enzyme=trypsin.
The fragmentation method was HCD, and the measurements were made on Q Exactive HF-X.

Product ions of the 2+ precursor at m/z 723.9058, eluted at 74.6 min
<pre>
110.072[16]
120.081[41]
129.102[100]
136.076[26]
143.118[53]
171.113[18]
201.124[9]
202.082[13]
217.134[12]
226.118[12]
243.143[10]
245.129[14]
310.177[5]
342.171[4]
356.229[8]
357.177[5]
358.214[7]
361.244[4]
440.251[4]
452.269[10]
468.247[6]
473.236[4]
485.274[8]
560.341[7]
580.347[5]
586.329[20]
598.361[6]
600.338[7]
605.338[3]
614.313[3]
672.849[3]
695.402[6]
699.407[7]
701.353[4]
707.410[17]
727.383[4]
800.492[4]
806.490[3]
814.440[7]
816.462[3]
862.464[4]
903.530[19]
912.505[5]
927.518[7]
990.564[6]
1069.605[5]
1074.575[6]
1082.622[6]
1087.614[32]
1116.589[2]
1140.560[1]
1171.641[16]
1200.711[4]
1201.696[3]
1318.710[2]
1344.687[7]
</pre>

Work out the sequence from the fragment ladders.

For precursor m/z 723.9058 and charge 2+: neutral mass 1445.797 Da.

y ladder, starting at 19.018 for water plus a proton, read from the C-terminus:
y2 310.177: +291.159 = a gap (could be K + Y, in either order)
y3 473.236: +163.059 = Y
y5 701.353: +228.117 = a gap (could be D + L/I, or E + V, in either order)
y6 814.440: +113.087 = L/I
y7 927.518: +113.078 = L/I
y8 1074.575: +147.057 = F
y9 1171.641: +97.066 = P
y10 1318.710: +147.069 = F
Difference between MH+ and the last y ion: 128.09 = K

Reading, N- to C-terminus: KFPFLL(228.117 Da)Y(291.159 Da) (unresolved stretches are given as masses). L = Leu or Ile.

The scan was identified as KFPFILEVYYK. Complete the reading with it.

The gap of 228.117 is EV, calculated 228.111.
The gap of 291.159 is YK, calculated 291.158.
The peptide's calculated mass is 1445.796 Da.

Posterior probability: 99%
Fragment matches: 120.081 (Imm-F) | 129.102 (y1-H2O) | 136.076 (Imm-Y) | 310.177 (y2) | 342.171 (y5-H2O^2+) | 358.214 (int PFI) | 473.236 (y3) | 586.329 (y9^2+) | 600.338 (int PFILE) | 699.407 (int PFILEV) | 701.353 (y5) | 814.440 (y6) | 927.518 (y7) | 1074.575 (y8) | 1171.641 (y9) | 1318.710 (y10)